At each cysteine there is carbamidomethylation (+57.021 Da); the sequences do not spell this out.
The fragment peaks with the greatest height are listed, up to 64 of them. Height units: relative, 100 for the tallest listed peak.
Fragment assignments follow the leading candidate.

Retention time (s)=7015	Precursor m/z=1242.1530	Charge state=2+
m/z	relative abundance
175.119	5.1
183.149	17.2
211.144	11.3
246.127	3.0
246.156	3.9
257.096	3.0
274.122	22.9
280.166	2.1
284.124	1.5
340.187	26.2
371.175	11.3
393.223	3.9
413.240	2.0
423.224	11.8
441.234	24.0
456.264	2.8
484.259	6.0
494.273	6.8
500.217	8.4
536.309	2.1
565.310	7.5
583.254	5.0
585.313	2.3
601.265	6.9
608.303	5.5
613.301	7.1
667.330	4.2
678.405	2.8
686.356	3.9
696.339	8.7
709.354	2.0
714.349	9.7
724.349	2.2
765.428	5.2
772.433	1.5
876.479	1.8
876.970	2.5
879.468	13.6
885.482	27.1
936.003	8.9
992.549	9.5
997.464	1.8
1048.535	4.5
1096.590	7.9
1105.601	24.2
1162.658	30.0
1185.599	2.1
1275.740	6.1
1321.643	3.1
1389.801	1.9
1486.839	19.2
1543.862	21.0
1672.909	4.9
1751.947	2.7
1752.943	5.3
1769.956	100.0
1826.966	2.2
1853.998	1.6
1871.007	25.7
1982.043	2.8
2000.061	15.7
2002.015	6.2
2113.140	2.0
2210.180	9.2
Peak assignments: 175.119 is y(1); 246.156 is y(2); 393.223 is y(3); 494.273 is y(4); 565.310 is y(5); 765.428 is y(7); 879.468 is y(8); 992.549 is y(9); 1162.658 is y(11); 1275.740 is y(12); 1486.839 is y(14); 1543.862 is y(15); 772.433 is y(15)++; 1672.909 is y(16); 1769.956 is y(17); 885.482 is y(17)++; 1871.007 is y(18); 936.003 is y(18)++; 2000.061 is y(19); 2113.140 is y(20); 2210.180 is y(21); 1105.601 is y(21)++; 1185.599 is y(22)++; 274.122 is b(2); 371.175 is b(3); 484.259 is b(4); 613.301 is b(5); 714.349 is b(6); 997.464 is b(9); 1321.643 is b(12); 1751.947 is y(17)-H2O; 1752.943 is y(17)-NH3; 876.479 is y(17)-H2O++; 876.970 is y(17)-NH3++; 1982.043 is y(19)-H2O; 1096.590 is y(21)-H2O++; 696.339 is b(6)-H2O; 246.127 is a(2); 456.264 is a(4); 686.356 is a(6); 183.149 is internal-PI-CO; 211.144 is internal-PI; 284.124 is internal-PEG; 340.187 is internal-PIE; 441.234 is internal-PIET; 500.217 is internal-CPIE; 608.303 is internal-PEGPNI; 667.330 is internal-PIETPE
ID: ICPIETPEGPNIGLINSLATFAR [firm, 99%]
Precursor error: +1.0 ppm; Explained intensity: 90%; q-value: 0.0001; Measured neutral mass: 2482.291 Da; Order taken from the database: P10-N11, G13-L14, S17-L18

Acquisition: The analysed material came from Methylocystis hydrogenophila. The study tests whether the type IIa methanotroph Methylocystis sp. strain SC2 can use hydrogen together with methane to raise biomass and protein yield. Cultures were grown at different CH4/O2 ratios with or without added H2, and their proteomes were compared by label-free proteomics. Conditions of this sample: strain: SC2; material: cells. Protein digestion was performed with trypsin. MS/MS acquired on Q Exactive.